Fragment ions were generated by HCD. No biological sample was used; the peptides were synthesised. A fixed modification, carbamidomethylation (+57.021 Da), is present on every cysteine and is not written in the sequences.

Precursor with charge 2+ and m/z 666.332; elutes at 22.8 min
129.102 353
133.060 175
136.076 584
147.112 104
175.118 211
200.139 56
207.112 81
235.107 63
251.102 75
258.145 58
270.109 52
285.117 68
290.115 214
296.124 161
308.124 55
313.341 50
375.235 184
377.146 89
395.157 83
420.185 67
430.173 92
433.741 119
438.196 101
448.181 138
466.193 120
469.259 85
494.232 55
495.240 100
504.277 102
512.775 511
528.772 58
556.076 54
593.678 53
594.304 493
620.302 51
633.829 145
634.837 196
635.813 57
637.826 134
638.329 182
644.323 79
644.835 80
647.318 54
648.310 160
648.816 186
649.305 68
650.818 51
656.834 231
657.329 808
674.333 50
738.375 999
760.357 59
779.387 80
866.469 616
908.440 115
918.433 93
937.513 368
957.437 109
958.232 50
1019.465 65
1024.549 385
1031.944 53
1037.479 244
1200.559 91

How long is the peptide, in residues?
It has 12 residues.

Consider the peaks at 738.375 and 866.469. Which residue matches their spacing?
Gap 128.094: lysine (K), residue mass 128.095.

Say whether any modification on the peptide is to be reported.
None to report.

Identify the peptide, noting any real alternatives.
GSYSAKAYESIR (confidence 0.99)

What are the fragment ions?
* 175.118 = y1 +R
* 375.235 = y3 +SI
* 504.277 = y4 +E
* 738.375 = y6 +AY
* 866.469 = y7 +K
* 433.741 = y7 2+
* 937.513 = y8 +A
* 469.259 = y8 2+
* 1024.549 = y9 +S
* 512.775 = y9 2+
* 594.304 = y10 2+ +Y
* 637.826 = y11 2+ +S
* 308.124 = b3 +GSY
* 395.157 = b4 +S
* 466.193 = b5 +A
* 957.437 = b9
* 290.115 = b3-H2O
* 377.146 = b4-H2O
* 448.181 = b5-H2O
* 647.318 = b7-H2O
* 648.310 = b7-NH3
* 438.196 = a5
* 657.329 = parent-H2O 2+
* 200.139 = internal AK
* 207.112 = internal AY-CO
* 235.107 = internal AY
* 251.102 = internal SY
* 136.076 = Y immonium
* 638.329 = y11 2+ 13C